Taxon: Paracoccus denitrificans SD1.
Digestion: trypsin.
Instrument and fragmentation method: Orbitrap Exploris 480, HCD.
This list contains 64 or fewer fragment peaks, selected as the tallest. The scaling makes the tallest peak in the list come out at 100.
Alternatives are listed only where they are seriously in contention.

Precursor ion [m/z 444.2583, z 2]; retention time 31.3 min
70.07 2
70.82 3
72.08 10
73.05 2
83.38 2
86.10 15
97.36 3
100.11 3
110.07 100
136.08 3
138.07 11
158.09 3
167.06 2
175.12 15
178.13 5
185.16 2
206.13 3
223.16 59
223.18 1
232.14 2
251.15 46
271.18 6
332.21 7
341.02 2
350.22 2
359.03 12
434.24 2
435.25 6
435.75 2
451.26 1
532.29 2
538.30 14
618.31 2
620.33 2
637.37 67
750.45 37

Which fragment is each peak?
y1 175.12, y3 451.26, y4 538.30, y5 637.37, y6 750.45, b2 251.15, b3 350.22, y1-NH3 158.09, y2-NH3 271.18, y3-NH3 434.24, y5-NH3 620.33, b3-H2O 332.21, a2 223.16, precursor-H2O++ 435.25, precursor-NH3++ 435.75, V immonium 72.08, L/I immonium 86.10, H immonium 110.07, Y immonium 136.08

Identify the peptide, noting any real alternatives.
1. HLVSYLR 0.99

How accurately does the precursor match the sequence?
Since the calculated m/z is 444.2585, the error works out to -0.5 ppm.

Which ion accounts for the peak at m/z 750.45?
That peak, m/z 750.45, is y6: the last 6 residues (LVSYLR), charge 1+.

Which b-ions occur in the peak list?
b2 and b3.